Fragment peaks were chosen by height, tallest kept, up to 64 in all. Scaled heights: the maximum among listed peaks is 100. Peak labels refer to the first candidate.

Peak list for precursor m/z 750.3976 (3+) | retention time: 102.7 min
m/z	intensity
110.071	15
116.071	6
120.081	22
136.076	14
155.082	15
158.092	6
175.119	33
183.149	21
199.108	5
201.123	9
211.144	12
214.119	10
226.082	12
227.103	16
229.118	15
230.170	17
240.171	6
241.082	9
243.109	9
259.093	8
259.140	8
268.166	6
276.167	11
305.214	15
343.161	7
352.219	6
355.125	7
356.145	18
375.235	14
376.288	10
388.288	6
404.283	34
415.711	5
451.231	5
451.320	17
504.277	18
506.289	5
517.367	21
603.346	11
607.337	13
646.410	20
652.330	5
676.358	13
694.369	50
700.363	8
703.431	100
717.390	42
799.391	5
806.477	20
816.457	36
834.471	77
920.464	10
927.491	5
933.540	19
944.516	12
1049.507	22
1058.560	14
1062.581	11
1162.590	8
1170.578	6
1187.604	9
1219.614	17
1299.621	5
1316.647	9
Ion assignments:
175.119  y1
276.167  y2
375.235  y3
504.277  y4
603.346  y5
717.390  y6
816.457  y7
944.516  y8
1058.560  y9
1187.604  y10
1316.647  y11
404.283  b1
517.367  b2
646.410  b3
703.431  b4
834.471  b5
933.540  b6
1062.581  b7
158.092  y1-NH3
259.140  y2-NH3
700.363  y6-NH3
927.491  y8-NH3
1170.578  y10-NH3
1299.621  y11-NH3
376.288  a1
806.477  a5
201.123  int. VT
214.119  int. VN
229.118  int. VE
241.082  int. EE-H2O
243.109  int. NQ
259.093  int. EE
343.161  int. NVE
305.214  tag ion
Candidate: [TMTpro]-VLEGMVEENQVNVEVTR, probability 99%
Modifications: a TMTpro tag on the N-terminus | Theoretical neutral mass: 2248.1694 Da | Bonds covered: 16 of 16 | Taxon: Homo sapiens | Residues the ladder does not order: none

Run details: This one is from Homo sapiens. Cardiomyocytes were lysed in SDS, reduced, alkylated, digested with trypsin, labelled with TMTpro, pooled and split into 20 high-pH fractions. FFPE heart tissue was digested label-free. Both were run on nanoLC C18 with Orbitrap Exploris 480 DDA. Peptides were produced with trypsin as the protease. These are HCD spectra acquired on Orbitrap Exploris 480.